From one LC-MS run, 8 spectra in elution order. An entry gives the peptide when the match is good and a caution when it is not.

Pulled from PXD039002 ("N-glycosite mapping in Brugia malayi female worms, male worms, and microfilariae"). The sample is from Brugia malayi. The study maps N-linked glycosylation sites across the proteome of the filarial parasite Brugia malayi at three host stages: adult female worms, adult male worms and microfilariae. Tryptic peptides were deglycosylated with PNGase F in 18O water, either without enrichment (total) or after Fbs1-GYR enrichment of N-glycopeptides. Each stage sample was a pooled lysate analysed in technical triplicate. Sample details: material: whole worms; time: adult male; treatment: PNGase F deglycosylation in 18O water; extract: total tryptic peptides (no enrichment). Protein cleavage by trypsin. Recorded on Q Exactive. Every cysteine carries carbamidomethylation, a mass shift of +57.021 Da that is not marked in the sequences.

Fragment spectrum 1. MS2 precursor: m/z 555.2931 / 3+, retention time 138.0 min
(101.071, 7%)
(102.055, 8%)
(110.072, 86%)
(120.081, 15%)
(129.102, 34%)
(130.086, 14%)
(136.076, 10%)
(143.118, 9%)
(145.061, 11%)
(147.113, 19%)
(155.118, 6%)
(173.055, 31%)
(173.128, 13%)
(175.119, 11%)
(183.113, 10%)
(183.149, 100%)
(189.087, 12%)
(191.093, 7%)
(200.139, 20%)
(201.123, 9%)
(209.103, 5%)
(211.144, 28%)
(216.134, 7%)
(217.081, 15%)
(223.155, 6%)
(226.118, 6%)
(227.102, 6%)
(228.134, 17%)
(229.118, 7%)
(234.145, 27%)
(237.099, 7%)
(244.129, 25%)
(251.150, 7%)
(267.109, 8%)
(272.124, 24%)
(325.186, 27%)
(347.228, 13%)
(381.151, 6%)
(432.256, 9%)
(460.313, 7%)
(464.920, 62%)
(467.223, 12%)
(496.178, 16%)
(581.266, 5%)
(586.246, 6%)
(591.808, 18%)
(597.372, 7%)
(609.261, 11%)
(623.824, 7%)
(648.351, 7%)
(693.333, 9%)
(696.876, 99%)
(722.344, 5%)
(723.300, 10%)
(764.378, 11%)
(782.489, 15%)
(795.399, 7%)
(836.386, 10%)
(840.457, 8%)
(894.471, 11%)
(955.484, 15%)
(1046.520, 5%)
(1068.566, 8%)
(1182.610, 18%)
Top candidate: DGVPINIDNEHIISK
P(correct): 99%
Theoretical neutral mass: 1662.8577 Da; Error: -0.1 ppm; Share of listed intensity explained: 77%; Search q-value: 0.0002
Fragment matches:
147.113 y1
234.145 y2
347.228 y3
460.313 y4
597.372 y5
840.457 y7
955.484 y8
1068.566 y9
1182.610 y10
591.808 y10^2
648.351 y11^2
696.876 y12^2
464.920 y12^3
173.055 b2
272.124 b3
129.102 y1-H2O
130.086 y1-NH3
216.134 y2-H2O
145.061 a2
244.129 a3
173.128 internal-IS-CO
183.113 internal-IS-H2O
183.149 internal-PI-CO
200.139 internal-IN-CO
201.123 internal-IS
211.144 internal-PI
223.155 internal-HI-CO
228.134 internal-IN
229.118 internal-ID
251.150 internal-HI
267.109 internal-EH
325.186 internal-PIN
381.151 internal-NEH
496.178 internal-DNEH
102.055 immonium E
110.072 immonium H

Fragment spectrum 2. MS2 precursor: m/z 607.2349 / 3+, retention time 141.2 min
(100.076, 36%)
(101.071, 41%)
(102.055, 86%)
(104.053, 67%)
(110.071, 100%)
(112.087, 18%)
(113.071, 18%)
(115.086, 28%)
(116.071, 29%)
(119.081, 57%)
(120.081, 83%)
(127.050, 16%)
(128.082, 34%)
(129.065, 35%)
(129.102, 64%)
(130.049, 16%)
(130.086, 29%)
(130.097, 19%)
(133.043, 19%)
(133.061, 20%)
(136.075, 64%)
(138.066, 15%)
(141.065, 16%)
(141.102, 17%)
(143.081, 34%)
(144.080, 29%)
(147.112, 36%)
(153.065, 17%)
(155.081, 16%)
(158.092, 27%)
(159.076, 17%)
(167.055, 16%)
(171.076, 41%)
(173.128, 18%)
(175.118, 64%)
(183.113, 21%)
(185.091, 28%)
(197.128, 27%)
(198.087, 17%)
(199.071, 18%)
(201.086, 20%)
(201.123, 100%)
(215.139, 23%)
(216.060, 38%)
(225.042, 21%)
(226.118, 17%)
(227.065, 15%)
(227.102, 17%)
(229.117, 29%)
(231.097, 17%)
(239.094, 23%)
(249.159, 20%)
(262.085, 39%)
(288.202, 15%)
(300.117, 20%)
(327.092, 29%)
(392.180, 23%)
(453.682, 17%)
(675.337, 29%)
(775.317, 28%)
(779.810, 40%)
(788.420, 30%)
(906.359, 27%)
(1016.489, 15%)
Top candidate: TCSTEFGMMACEHMK
P(correct): 90%
Theoretical neutral mass: 1818.6868 Da; Error: -2.1 ppm; Share of listed intensity explained: 32%; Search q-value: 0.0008; Protein's organism: Brugia malayi
Fragment matches:
147.112 y1
775.317 y6
906.359 y7
453.682 y7^2
779.810 y13^2
262.085 b2
129.102 y1-H2O
130.086 y1-NH3
102.055 immonium E
104.053 immonium M
110.071 immonium H
120.081 immonium F
133.043 immonium C(cam)

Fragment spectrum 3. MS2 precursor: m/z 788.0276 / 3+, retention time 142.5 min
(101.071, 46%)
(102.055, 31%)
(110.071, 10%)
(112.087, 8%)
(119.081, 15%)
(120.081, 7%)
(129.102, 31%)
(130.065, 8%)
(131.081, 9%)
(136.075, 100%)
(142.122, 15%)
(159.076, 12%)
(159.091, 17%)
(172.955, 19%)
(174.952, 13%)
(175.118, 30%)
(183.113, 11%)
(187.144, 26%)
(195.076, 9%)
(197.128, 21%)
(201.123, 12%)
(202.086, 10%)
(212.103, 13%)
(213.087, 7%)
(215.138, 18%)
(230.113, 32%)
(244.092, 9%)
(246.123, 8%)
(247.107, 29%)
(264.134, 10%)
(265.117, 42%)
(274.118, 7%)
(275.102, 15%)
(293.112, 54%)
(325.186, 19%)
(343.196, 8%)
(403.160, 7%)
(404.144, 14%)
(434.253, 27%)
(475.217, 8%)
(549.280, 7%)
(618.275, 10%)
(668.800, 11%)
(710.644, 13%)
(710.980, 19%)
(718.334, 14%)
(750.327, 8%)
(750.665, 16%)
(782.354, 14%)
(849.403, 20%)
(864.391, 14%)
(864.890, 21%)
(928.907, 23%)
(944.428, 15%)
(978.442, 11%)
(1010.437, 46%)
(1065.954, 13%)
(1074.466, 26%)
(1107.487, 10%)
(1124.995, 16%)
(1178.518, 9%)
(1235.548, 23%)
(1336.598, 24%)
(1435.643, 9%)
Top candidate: ITQYEYEVTGAEEWNDMKR
P(correct): 99%
Theoretical neutral mass: 2361.0583 Da; Error: +1.1 ppm; Share of listed intensity explained: 75%; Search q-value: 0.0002; Protein's organism: Brugia malayi
Fragment matches:
175.118 y1
434.253 y3
549.280 y4
849.403 y6
978.442 y7
1107.487 y8
1178.518 y9
1235.548 y10
618.275 y10^2
1336.598 y11
668.800 y11^2
718.334 y12^2
864.391 y14^2
928.907 y15^2
1010.437 y16^2
1074.466 y17^2
1124.995 y18^2
750.327 y18^3
215.138 b2
343.196 b3
1065.954 y17-NH3^2
197.128 b2-H2O
325.186 b3-H2O
187.144 a2
782.354 parent-NH3^3
131.081 internal-TG-CO
159.076 internal-TG
183.113 internal-VT-H2O
201.123 internal-VT
212.103 internal-TQ-H2O
230.113 internal-TQ
265.117 internal-YE-CO
275.102 internal-YE-H2O
293.112 internal-YE
101.071 immonium Q
102.055 immonium E
112.087 immonium R-NH3
136.075 immonium Y
159.091 immonium W
750.665 y18^3 13C
864.890 y14^2 13C

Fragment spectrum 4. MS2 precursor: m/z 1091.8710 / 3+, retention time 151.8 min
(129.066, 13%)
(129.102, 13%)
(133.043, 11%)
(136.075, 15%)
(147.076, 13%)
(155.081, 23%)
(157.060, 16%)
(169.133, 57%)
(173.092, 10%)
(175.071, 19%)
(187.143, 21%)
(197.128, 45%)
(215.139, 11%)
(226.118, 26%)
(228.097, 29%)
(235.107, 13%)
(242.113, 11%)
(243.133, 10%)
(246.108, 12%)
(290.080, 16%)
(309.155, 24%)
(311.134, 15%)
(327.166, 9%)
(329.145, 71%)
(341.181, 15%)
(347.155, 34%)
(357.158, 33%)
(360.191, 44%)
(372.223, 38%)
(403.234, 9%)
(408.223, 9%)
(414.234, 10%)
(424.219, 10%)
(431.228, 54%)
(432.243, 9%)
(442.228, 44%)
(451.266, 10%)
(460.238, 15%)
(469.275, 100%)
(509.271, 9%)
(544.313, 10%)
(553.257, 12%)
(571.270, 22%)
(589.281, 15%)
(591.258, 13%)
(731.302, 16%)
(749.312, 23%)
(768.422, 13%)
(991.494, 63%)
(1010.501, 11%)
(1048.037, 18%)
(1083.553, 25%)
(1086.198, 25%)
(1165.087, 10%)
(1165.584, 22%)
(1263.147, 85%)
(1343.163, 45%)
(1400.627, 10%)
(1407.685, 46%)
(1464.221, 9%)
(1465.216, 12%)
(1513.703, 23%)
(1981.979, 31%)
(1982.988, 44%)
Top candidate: SSATIECPVYAIPGATVTWEKEDGELPPGAK
P(correct): 90%
Theoretical neutral mass: 3272.5911 Da; Error: +0.0 ppm; Share of listed intensity explained: 87%; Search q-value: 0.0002; Protein's organism: Brugia malayi
Fragment matches:
372.223 y4
469.275 y5
768.422 y8
442.228 y9^2
1981.979 y19
991.494 y19^2
1048.037 y20^2
1083.553 y21^2
1165.087 y22^2
1263.147 y24^2
1343.163 y25^2
1407.685 y26^2
1464.221 y27^2
175.071 b2
246.108 b3
347.155 b4
460.238 b5
589.281 b6
749.312 b7
129.102 y1-H2O
157.060 b2-H2O
228.097 b3-H2O
329.145 b4-H2O
571.270 b6-H2O
731.302 b7-H2O
147.076 a2
432.243 a5
1086.198 parent-NH3^3
129.066 internal-GA
155.081 internal-PG
169.133 internal-PV-CO
173.092 internal-AT
187.143 internal-TI-CO
197.128 internal-PV
215.139 internal-TI
226.118 internal-PGA
235.107 internal-YA
243.133 internal-IE
290.080 internal-EC
327.166 internal-PGAT
357.158 internal-CPV
360.191 internal-PVY
431.228 internal-PVYA
544.313 internal-PVYAI
133.043 immonium C(cam)
136.075 immonium Y
1165.584 y22^2 13C
1982.988 y19 13C

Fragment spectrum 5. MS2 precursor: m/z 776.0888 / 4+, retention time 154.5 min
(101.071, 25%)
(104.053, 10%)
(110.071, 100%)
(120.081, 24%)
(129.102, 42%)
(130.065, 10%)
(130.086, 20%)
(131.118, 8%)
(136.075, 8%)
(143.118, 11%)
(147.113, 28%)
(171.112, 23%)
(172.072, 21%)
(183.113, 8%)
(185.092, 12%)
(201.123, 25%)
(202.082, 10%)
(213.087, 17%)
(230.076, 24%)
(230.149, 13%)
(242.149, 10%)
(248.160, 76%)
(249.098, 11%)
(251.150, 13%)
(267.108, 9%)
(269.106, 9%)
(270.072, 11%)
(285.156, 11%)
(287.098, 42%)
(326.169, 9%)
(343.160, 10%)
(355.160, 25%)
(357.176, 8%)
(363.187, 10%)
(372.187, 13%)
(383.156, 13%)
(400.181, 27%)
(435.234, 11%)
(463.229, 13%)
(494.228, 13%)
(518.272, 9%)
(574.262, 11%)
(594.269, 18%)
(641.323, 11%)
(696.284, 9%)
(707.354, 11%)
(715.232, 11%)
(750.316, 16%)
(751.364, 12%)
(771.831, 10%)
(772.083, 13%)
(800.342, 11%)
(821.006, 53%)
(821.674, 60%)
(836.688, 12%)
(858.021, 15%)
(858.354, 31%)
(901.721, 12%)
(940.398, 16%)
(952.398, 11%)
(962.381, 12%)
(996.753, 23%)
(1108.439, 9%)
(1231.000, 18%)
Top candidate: IGNDLQPDLHMIEMQEM[+15.9949]QHESDMDTK
P(correct): 40%
Alternatives: IGNDLQPDLHMIEM[+15.9949]QEMQHESDMDTK [30%]; IGNDLQPDLHM[+15.9949]IEMQEMQHESDMDTK [20%]
The fragments leave the site open.
Protein's organism: Brugia malayi
Fragment matches for the first candidate:
147.113 y1
248.160 y2
363.187 y3
494.228 y4
696.284 y6
962.381 y8
750.316 y18^3
1231.000 y20^2
821.006 y20^3
996.753 y25^3
171.112 b2
285.156 b3
400.181 b4
641.323 b6
129.102 y1-H2O
130.086 y1-NH3
230.149 y2-H2O
383.156 b4-NH3
143.118 a2
372.187 a4
771.831 parent-NH3^4
172.072 internal-GN
185.092 internal-PD-CO
202.082 internal-ND-CO
213.087 internal-PD
230.076 internal-ND
242.149 internal-LQ
249.098 internal-HE-H2O
251.150 internal-LH
267.108 internal-HE
269.106 internal-HM
287.098 internal-GND
326.169 internal-PDL
343.160 internal-NDL
357.176 internal-DLQ
463.229 internal-PDLH
594.269 internal-PDLHM
707.354 internal-PDLHMI
101.071 immonium Q
104.053 immonium M
110.071 immonium H
772.083 parent-NH3^4 13C

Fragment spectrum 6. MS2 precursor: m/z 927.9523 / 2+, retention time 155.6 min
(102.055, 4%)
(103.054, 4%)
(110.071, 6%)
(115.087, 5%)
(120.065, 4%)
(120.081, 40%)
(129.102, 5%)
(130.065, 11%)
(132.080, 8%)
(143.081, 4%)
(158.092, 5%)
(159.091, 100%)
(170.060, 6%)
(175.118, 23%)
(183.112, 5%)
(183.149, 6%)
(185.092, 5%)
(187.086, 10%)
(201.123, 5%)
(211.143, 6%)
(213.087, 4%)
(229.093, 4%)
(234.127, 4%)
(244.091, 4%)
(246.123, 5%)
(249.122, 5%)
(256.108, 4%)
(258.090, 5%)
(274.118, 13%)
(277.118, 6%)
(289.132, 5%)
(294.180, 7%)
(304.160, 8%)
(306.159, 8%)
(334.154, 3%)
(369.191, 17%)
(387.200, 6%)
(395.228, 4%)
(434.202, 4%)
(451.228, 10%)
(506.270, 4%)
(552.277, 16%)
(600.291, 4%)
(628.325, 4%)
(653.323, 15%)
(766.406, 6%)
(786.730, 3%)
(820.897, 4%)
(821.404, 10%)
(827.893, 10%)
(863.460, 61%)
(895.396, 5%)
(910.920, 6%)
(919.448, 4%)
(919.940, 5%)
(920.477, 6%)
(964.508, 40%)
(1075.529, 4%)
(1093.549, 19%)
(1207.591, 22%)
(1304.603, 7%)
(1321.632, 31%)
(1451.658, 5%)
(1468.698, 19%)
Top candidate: ISWFNNETPLTTFER
P(correct): 99%
Theoretical neutral mass: 1853.8948 Da; Error: -2.6 ppm; Share of listed intensity explained: 78%; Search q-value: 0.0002; Protein's organism: Brugia malayi
Fragment matches:
175.118 y1
304.160 y2
451.228 y3
552.277 y4
653.323 y5
766.406 y6
863.460 y7
964.508 y8
1093.549 y9
1207.591 y10
1321.632 y11
1468.698 y12
827.893 y13^2
201.123 b2
387.200 b3
158.092 y1-NH3
434.202 y3-NH3
1075.529 y9-H2O
1304.603 y11-NH3
183.112 b2-H2O
369.191 b3-H2O
183.149 internal-PL-CO
211.143 internal-PL
229.093 internal-NN
244.091 internal-NE
246.123 internal-SW-CO
249.122 internal-TF
256.108 internal-SW-H2O
274.118 internal-SW
277.118 internal-FE
306.159 internal-WF-CO
334.154 internal-WF
102.055 immonium E
120.081 immonium F
159.091 immonium W

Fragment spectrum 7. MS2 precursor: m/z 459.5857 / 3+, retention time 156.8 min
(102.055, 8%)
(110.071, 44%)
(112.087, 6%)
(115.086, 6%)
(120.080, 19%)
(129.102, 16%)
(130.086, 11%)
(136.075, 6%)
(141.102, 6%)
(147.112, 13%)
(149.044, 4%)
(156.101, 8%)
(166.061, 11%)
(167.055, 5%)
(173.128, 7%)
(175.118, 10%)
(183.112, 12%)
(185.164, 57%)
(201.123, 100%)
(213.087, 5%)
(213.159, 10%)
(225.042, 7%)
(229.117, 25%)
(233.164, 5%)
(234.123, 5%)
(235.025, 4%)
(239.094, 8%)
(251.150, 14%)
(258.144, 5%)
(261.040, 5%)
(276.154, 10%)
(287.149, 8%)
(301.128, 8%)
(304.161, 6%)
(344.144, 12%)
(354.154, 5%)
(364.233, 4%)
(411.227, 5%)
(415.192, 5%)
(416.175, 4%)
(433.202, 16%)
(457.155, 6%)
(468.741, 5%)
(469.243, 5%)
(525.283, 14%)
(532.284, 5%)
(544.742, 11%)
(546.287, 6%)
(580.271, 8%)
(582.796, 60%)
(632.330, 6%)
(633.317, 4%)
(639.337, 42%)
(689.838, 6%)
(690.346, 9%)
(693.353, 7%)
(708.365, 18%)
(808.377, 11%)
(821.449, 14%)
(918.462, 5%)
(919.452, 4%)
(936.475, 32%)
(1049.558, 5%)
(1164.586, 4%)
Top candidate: VLDIDLFREEK
P(correct): 99%
Theoretical neutral mass: 1375.7347 Da; Error: +0.4 ppm; Share of listed intensity explained: 63%; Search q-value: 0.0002; Protein's organism: Brugia malayi
Fragment matches:
147.112 y1
276.154 y2
708.365 y5
821.449 y6
411.227 y6^2
936.475 y7
468.741 y7^2
1049.558 y8
525.283 y8^2
1164.586 y9
582.796 y9^2
639.337 y10^2
213.159 b2
129.102 y1-H2O
130.086 y1-NH3
258.144 y2-H2O
918.462 y7-H2O
919.452 y7-NH3
185.164 a2
201.123 internal-LD-CO
229.117 internal-LD
344.144 internal-DID
415.192 internal-REE
532.284 internal-DLFR
102.055 immonium E
112.087 immonium R-NH3
120.080 immonium F
469.243 y7^2 13C

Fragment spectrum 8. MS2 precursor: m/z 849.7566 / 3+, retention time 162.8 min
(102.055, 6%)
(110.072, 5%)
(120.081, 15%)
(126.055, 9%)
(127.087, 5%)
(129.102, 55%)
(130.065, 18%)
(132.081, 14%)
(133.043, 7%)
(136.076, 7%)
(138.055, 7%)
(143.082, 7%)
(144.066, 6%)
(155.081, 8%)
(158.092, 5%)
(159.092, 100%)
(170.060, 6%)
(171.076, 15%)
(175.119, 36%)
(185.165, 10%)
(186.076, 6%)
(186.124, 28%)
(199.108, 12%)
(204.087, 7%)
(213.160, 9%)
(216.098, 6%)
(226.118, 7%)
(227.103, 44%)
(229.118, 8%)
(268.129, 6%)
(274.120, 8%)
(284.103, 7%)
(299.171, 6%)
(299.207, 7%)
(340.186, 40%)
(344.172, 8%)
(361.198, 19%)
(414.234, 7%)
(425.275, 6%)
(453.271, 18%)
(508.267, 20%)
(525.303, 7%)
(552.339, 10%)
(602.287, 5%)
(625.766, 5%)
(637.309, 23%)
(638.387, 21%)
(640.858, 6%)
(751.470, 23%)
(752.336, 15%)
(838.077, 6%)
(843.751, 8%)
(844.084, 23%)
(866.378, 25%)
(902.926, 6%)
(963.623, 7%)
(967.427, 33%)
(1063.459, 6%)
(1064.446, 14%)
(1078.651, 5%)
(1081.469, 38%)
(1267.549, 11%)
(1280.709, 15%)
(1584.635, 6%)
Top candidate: IGKPEIIVLDSDWNTNDEFWR
P(correct): 99%
Theoretical neutral mass: 2546.2442 Da; Error: +1.5 ppm; Share of listed intensity explained: 74%; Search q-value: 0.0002
Fragment matches:
175.119 y1
361.198 y2
508.267 y3
637.309 y4
752.336 y5
866.378 y6
967.427 y7
1081.469 y8
1267.549 y9
1584.635 y12
299.207 b3
525.303 b5
638.387 b6
751.470 b7
963.623 b9
1078.651 b10
1280.709 b12
640.858 b12^2
158.092 y1-NH3
344.172 y2-NH3
1063.459 y8-H2O
1064.446 y8-NH3
625.766 y9-NH3^2
843.751 parent-H2O^3
844.084 parent-NH3^3
185.165 internal-IV-CO
186.124 internal-GK
199.108 internal-PE-CO
213.160 internal-IV
216.098 internal-NT
227.103 internal-PE
229.118 internal-LD
340.186 internal-PEI
453.271 internal-PEII
552.339 internal-PEIIV
102.055 immonium E
120.081 immonium F
159.092 immonium W